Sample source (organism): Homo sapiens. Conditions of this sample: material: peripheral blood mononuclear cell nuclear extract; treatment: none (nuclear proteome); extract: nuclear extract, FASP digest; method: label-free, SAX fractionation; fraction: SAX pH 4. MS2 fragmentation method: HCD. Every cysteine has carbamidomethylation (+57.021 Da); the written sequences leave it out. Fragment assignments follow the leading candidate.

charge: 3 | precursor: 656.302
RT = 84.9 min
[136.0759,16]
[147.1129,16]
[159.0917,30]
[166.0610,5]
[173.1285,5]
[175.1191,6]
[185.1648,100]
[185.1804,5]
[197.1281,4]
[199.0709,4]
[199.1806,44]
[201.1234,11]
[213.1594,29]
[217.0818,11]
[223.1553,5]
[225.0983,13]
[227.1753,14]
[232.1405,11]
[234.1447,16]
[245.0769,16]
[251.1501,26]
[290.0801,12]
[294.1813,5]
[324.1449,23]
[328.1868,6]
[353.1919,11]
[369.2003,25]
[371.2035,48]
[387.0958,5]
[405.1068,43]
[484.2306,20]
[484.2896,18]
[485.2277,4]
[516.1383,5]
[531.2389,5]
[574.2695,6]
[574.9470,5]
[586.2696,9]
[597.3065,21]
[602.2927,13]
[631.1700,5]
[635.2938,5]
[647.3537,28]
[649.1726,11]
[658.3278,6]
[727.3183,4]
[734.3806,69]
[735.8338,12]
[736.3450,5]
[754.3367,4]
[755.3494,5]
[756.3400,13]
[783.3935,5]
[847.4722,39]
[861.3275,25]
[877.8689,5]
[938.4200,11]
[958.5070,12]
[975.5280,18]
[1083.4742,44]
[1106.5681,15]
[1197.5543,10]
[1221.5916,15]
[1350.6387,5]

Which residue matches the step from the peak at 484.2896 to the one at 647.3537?
The residue mass of tyrosine (Y) is 163.0633, which matches the gap of 163.0641.

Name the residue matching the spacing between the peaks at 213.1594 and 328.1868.
A difference of 115.0274 is observed; it matches aspartate (D), residue mass 115.0269.

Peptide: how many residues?
16 residues in total.

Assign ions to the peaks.
y1 147.1129, y2 234.1447, y3 371.2035, y4 484.2896, y5 647.3537, y6 734.3806, y7 847.4722, y8 975.5280, y9 1106.5681, y10 1221.5916, y11 1350.6387, y14^2+ 877.8689, b2 213.1594, b3 328.1868, b7 861.3275, y3-H2O 353.1919, y8-NH3 958.5070, y10-H2O^2+ 602.2927, a2 185.1648, int(LS-CO) 173.1285, int(LS) 201.1234, int(DE-CO) 217.0818, int(IH-CO) 223.1553, int(HS) 225.0983, int(DE) 245.0769, int(IH) 251.1501, int(EC) 290.0801, int(DEC-H2O) 387.0958, int(DEC) 405.1068, imm(Y) 136.0759

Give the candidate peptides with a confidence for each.
LVDECEDMQLSYIHSK 99%

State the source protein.
DNA (cytosine-5)-methyltransferase 1 (DNMT1, P26358), residues 816 to 831.

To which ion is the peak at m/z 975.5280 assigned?
The ion y8 accounts for m/z 975.5280: the last 8 residues (QLSYIHSK), charge 1+.

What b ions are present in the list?
b2, b3 and b7.

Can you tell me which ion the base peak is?
m/z 185.1648, ion a2, the first 2 residues (LV), charge 1+, minus CO.